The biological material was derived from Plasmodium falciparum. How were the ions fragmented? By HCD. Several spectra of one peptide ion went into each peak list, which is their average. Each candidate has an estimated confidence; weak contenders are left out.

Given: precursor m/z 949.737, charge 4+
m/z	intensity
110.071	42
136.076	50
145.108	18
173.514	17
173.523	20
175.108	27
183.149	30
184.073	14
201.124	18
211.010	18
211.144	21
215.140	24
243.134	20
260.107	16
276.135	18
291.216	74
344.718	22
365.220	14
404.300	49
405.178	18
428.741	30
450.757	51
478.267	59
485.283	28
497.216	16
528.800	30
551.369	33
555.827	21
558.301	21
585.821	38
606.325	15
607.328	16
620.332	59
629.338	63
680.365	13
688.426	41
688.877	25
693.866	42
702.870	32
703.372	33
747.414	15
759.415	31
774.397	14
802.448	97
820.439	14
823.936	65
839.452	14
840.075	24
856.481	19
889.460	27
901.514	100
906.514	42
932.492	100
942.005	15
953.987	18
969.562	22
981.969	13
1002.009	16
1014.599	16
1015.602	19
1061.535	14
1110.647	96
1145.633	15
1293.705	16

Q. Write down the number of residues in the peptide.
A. 30 residues long.

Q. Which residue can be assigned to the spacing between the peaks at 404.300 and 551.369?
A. The interval measures 147.069 and matches phenylalanine (F), residue mass 147.068.

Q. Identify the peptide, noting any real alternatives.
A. {"[iTRAQ4plex]-RNLAQELSNSFLEMQNTYDSSLPIPDHFIK[iTRAQ4plex]": "99%"}

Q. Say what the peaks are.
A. imm(H) (110.071); imm(Y) (136.076); whole tag (145.108); int LP-CO (183.149); int LS (201.124); int LP (211.144); int EL-CO (215.140); int EL (243.134); int MQ (260.107); y1 (291.216); y4^2 (344.718); y2 (404.300); b6^2 (428.741); y6^2 (450.757); b7^2 (485.283); int PDHF (497.216); b8^2 (528.800); y3 (551.369); y8^2 (555.827); b9^2 (585.821); b10-H2O^2 (620.332); b10^2 (629.338); y4 (688.426); b11-H2O^2 (693.866); b11^2 (702.870); b11^2 M+1 (703.372); b12^2 (759.415); b13^2 (823.936); b6-NH3 (839.452); b6 (856.481); b14^2 (889.460); b7 (969.562); y8 (1110.647)

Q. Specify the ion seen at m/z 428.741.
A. m/z 428.741 corresponds to b6^2, i.e. the first 6 residues (RNLAQE), charge 2+.

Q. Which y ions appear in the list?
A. y1, y2, y3, y4, y6 and y8.

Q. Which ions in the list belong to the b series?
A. b6, b7, b8, b9, b10, b11, b12, b13 and b14.